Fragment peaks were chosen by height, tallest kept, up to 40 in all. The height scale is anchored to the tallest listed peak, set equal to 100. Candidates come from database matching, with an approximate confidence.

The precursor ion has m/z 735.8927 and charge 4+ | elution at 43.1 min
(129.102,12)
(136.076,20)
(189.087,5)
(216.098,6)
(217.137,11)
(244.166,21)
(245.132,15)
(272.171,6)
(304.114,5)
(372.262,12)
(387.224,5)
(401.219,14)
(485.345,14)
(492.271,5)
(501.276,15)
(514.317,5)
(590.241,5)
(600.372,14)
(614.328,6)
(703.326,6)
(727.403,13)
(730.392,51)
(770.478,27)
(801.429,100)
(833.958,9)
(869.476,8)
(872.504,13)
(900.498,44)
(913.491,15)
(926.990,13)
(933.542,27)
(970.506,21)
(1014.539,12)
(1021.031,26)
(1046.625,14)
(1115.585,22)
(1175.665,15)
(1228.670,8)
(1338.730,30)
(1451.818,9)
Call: LRMLTDAVTSDASQIYELYGIDIKPK, probability 0.99
Matched intensity: 86%
Backbone bonds with an ion: 18 of 25
Species: Akkermansia muciniphila
Observed mass: 2939.542 Da
Explained peaks:
801.429	b7
730.392	b6
900.498	b8
1338.730	y11
770.478	y7
933.542	y8
1021.031	y18++
244.166	y2
970.506	y17++
136.076	immonium Y
1175.665	y10
245.132	int(ML)
501.276	b9++
1046.625	y9
600.372	y5
401.219	b7++
485.345	y4
872.504	a8
926.990	y16++
129.102	y1-H2O
372.262	y3
217.137	int(ML-CO)
1451.818	y12
833.958	y14++
869.476	y15++
216.098	int(SQ)
492.271	b9-H2O++
304.114	int(TSD)
514.317	b4
189.087	int(TS)

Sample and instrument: Species sampled: Akkermansia muciniphila ATCC BAA-835. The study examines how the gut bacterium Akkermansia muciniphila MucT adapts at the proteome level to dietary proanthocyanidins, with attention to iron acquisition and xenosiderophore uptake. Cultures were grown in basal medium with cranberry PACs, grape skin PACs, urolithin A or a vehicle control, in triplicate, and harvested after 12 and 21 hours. Recorded for this sample: strain: MucT (ATCC BAA-835); material: cells; medium: basal medium; treatment: vehicle control; time: 12 h. For digestion, trypsin was used. The measurements used Orbitrap Exploris 480 as the mass spectrometer and HCD for fragmentation.